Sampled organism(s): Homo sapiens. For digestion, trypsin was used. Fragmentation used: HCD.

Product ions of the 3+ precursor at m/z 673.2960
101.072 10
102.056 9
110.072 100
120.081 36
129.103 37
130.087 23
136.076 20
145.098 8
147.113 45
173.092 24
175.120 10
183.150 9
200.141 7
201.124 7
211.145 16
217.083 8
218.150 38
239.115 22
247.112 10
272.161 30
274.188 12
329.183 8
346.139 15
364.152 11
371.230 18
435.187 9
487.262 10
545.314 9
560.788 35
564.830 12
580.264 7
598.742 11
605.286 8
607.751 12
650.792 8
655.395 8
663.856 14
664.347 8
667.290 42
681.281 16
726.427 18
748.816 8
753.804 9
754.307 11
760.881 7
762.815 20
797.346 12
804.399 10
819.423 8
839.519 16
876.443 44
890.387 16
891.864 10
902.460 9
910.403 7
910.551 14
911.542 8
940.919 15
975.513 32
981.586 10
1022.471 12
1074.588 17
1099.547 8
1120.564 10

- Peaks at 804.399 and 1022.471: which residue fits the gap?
  The separation is 218.072, consistent with tryptophan (W) with dioxidation at residue mass 218.069.

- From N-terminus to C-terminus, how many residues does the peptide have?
  A total of 15 residues.

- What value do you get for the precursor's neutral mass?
  Mass (neutral) 2016.866 Da, computed as (m/z − 1.00728) × 3.

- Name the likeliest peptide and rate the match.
  HTAEYQEHW[Dioxidation]FYFEAK (prob. 90%)

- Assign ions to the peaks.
  imm(Q) 101.072; imm(E) 102.056; imm(H) 110.072; imm(F) 120.081; y1-18 129.103; y1-17 130.087; imm(Y) 136.076; int TA-28 145.098; y1 147.113; int TA 173.092; y2-18 200.141; y2-17 201.124; y2 218.150; b2 239.115; y3-18 329.183; int AEY-18 346.139; int AEY 364.152; y8^2 580.264; b9-18^2 598.742; b9^2 607.751; precursor-18^3 667.290; b10^2 681.281; b11-18^2 753.804; b11-17^2 754.307; b11^2 762.815; y6 804.399; y13^2 890.387; b13-18^2 891.864; y14^2 940.919; y7 1022.471